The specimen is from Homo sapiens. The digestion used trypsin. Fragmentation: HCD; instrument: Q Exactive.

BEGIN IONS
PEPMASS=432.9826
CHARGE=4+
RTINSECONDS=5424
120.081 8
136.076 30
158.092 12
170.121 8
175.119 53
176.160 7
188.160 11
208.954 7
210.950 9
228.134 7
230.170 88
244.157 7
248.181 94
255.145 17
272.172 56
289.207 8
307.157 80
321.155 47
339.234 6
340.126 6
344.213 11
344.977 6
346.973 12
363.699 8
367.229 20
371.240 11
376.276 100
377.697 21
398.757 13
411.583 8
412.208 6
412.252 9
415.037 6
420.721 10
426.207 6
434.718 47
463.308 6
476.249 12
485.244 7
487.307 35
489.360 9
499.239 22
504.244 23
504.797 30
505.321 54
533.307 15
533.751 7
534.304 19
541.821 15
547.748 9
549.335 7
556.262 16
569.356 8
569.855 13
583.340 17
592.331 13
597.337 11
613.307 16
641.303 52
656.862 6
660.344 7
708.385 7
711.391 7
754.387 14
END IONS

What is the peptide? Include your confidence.
(tmt)-NC(cam)HLNENIEK(tmt) [very strong, 99%]

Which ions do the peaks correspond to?
376.276  y_1
230.170  tag ion
505.321  y_2
641.303  b_3
321.155  b_3^2
434.718  b_5^2
487.307  y_2-18
504.244  b_2
499.239  b_6^2
377.697  b_4^2
613.307  a_3
556.262  b_7^2
754.387  b_4
476.249  a_2
344.213  b_1
547.748  b_7-17^2
244.157  y_2-18^2
426.207  b_5-17^2

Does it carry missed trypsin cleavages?
It has none.

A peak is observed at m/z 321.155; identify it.
The identity of the m/z 321.155 peak is b_3^2: the first 3 residues (NCH), charge 2+.

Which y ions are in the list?
y1 and y2.